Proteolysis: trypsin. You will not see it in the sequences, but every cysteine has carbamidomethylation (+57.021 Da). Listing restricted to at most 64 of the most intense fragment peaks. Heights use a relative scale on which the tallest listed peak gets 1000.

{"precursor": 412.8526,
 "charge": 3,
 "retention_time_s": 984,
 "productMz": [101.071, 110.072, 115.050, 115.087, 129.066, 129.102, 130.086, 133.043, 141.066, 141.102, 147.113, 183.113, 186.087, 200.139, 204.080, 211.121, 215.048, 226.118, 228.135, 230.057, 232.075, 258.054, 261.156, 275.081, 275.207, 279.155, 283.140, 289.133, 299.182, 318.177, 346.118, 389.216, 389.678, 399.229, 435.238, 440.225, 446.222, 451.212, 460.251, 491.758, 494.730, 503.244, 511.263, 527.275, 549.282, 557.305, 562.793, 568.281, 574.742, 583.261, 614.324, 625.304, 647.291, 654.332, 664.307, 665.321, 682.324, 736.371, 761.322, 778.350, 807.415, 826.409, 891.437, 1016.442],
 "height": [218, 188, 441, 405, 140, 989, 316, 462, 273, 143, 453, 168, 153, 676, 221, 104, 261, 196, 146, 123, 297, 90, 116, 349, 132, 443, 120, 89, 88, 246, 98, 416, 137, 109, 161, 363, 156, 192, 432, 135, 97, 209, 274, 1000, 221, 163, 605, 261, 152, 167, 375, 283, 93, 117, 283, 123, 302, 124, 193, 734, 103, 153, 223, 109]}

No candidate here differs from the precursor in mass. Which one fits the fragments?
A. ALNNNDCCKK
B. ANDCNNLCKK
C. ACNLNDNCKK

C
The b and y ion matches total 4 for A, 5 for B and 13 for C.

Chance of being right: 0.99
Assigned peaks:
129.102 y1-H2O+
130.086 y1-NH3+
133.043 imm C(cam)
147.113 y1+
204.080 a2+
232.075 b2+
275.207 y2+
346.118 b3+
389.678 y6++
435.238 y3+
446.222 y7++
494.730 y8-NH3++
503.244 y8++
549.282 y4+
574.742 y9-NH3++
583.261 y9++
664.307 y5+
761.322 y6-NH3+
778.350 y6+
891.437 y7+